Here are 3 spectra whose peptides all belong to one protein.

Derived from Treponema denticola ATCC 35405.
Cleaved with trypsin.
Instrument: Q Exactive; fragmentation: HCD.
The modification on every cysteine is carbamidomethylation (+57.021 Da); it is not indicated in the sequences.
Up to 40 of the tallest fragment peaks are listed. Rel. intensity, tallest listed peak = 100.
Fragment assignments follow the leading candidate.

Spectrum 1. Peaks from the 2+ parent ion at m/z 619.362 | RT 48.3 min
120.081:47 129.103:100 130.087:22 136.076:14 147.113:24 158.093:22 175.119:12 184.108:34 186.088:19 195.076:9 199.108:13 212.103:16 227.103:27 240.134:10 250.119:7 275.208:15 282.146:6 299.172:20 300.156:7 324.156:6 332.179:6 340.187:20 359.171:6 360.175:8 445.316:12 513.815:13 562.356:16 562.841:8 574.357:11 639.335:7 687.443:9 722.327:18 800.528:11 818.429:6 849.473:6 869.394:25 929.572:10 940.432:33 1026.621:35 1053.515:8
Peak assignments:
mz,ion
147.113,y1 +K
275.208,y2 +K
445.316,y4 +GL
574.357,y5 +E
687.443,y6 +I
800.528,y7 +L
929.572,y8 +E
1026.621,y9 +P
513.815,y9++
212.103,b2 +NP
129.103,y1-H2O
130.087,y1-NH3
195.076,b2-NH3
184.108,a2
282.146,int. IEG-H2O
300.156,int. IEG
324.156,int. PPE
340.187,int. PEL
639.335,int. PELIEG
Match: NPPELIEGLKK, probability 99%
Another precursor seems to contribute: NALAFCGSVSGR [z=2] - y1 175.119, b2 186.088, b3 299.172, y7 722.327, y8 869.394, y9 940.432, y10 1053.515

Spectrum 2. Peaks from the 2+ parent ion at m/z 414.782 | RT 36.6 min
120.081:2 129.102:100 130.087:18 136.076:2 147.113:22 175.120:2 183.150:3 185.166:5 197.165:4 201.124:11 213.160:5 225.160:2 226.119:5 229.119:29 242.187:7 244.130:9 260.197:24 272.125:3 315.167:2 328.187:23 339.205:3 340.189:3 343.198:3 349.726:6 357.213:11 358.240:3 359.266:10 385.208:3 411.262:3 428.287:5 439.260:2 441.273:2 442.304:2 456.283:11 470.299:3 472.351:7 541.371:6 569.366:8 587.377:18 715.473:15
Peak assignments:
mz,ion
147.113,y1 +K
260.197,y2 +L
359.266,y3 +V
472.351,y4 +I
587.377,y5 +D
715.473,y6 +K
358.240,y6++
242.187,b2 +IK
357.213,b3 +D
470.299,b4 +I
569.366,b5 +V
129.102,y1-H2O
130.087,y1-NH3
349.726,y6-NH3++
225.160,b2-NH3
339.205,b3-H2O
340.189,b3-NH3
442.304,a4
541.371,a5
328.187,int. DIV
441.273,int. DIVL
456.283,int. KDIV
Match: IKDIVLK, probability 99%

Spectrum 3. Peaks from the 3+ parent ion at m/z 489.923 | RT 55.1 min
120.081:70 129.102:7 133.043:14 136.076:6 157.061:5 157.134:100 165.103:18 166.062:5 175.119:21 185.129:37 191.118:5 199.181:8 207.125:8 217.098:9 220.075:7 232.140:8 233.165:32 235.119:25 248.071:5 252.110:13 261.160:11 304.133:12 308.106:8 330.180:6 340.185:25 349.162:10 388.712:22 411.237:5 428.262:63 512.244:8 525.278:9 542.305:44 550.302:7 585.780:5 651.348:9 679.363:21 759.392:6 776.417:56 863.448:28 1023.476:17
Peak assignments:
mz,ion
175.119,y1 +R
232.140,y2 +G
428.262,y4 +PV
542.305,y5 +N
679.363,y6 +H
340.185,y6++
776.417,y7 +P
388.712,y7++
863.448,y8 +S
1023.476,y9 +C
512.244,y9++
585.780,y10++ +F
185.129,b2 +AL
411.237,y4-NH3
525.278,y5-NH3
759.392,y7-NH3
157.134,a2
207.125,int. PH-CO
220.075,int. CS-CO
233.165,int. LF-CO
235.119,int. PH
248.071,int. CS
252.110,int. HN
261.160,int. LF
308.106,int. FC
349.162,int. PHN
120.081,immonium F
133.043,immonium C(cam)
Match: ALLFCSPHNPVGR, probability 99%

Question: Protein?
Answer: cysteine-S-conjugate beta-lyase (TDE_1669, Q73M41).

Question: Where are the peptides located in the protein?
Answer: NPPELIEGLKK (45-55), ALLFCSPHNPVGR (167-179), IKDIVLK (189-195).

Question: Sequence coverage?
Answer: They account for 31 of the protein's 397 residues (8%).